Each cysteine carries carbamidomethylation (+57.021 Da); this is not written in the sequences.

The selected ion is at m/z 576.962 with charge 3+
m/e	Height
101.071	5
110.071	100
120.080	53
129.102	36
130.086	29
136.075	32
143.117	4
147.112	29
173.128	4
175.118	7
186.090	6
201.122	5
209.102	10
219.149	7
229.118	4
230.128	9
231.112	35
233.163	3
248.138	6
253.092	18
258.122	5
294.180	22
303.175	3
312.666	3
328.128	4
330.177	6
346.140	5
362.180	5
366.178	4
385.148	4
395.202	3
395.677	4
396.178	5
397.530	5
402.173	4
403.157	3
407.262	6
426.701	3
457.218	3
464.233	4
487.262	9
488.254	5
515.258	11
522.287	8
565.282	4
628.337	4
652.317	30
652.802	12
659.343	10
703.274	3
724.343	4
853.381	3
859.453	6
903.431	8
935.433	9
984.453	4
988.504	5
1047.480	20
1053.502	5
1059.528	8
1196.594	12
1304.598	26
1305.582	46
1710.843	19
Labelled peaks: 147.112 (y(1)), 294.180 (y(2)), 407.262 (y(3)), 522.287 (y(4)), 659.343 (y(5)), 330.177 (y(5) 2+), 859.453 (y(7)), 988.504 (y(8)), 1059.528 (y(9)), 1196.594 (y(10)), 129.102 (y(1)-H2O), 130.086 (y(1)-NH3), 258.122 (b(2)-H2O), 346.140 (b(3)-NH3), 402.173 (b(4)-H2O), 403.157 (b(4)-NH3), 515.258 (b(5)-H2O), 652.317 (b(6)-H2O), 724.343 (b(7)-NH3), 362.180 (b(7)-H2O 2+), 853.381 (b(8)-NH3), 426.701 (b(8)-H2O 2+), 1053.502 (b(10)-NH3), 1304.598 (b(12)-H2O), 1305.582 (b(12)-NH3), 652.802 (b(12)-H2O 2+), 101.071 (a(1)), 248.138 (a(2)), 173.128 (internal TV-CO), 201.122 (internal TV), 209.102 (internal HA), 229.118 (internal DL), 253.092 (internal HD), 395.202 (internal SGIH), 110.071 (imm. H), 120.080 (imm. F)
Candidate sequences:
* QFSGIHAETVHDLFK | 99%
Formula: C79H117N21O23 | Matched intensity: 71% | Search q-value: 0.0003

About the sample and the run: Proteins were digested with trypsin. Instrument of acquisition: Q Exactive. Where isotope peaks gave a fragment's charge, it was converted to its singly charged m/z.